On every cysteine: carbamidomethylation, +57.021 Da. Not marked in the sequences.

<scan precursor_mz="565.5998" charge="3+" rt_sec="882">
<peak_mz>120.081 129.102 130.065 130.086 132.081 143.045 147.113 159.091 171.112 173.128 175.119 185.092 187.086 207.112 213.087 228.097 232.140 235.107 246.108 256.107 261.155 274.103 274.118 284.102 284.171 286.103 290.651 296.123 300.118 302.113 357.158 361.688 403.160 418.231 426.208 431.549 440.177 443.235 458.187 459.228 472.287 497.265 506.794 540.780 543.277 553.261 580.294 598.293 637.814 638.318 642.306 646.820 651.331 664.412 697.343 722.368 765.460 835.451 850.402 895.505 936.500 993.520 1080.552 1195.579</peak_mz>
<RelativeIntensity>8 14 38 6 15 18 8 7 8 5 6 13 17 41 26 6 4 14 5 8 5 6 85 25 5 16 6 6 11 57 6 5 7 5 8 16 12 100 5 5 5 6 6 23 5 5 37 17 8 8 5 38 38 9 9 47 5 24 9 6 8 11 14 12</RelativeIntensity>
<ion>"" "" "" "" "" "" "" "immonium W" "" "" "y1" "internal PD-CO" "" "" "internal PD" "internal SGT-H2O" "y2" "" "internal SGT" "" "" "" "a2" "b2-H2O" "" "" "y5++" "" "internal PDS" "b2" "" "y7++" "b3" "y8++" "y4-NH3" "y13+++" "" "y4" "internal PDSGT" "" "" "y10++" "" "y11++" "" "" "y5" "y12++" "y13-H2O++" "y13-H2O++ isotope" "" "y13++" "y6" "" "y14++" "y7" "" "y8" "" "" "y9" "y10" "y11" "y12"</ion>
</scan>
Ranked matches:
1. DWTPDSGTLAAHPNGR	0.99
PTMs: none
Elemental formula: C72H107N23O25
Monoisotopic mass: 1693.7808 Da
Precursor mass error: -1.9 ppm
Intensity explained: 69%
Bonds covered: 13 of 15
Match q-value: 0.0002
Species: Acetivibrio thermocellus
Residues the ladder does not order: D1-W2, P13-N14

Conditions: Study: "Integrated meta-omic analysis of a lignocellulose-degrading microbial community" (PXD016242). Sample details: organism: SEM1b microbial consortium (Ruminiclostridium thermocellum, Coprothermobacter proteolyticus, Methanothermobacter thermautotrophicus and others); material: cells from culture; medium: spruce cellulose medium; time: 18 h. Peptides were produced with trypsin as the protease. The measurements used Q Exactive as the mass spectrometer and HCD for fragmentation.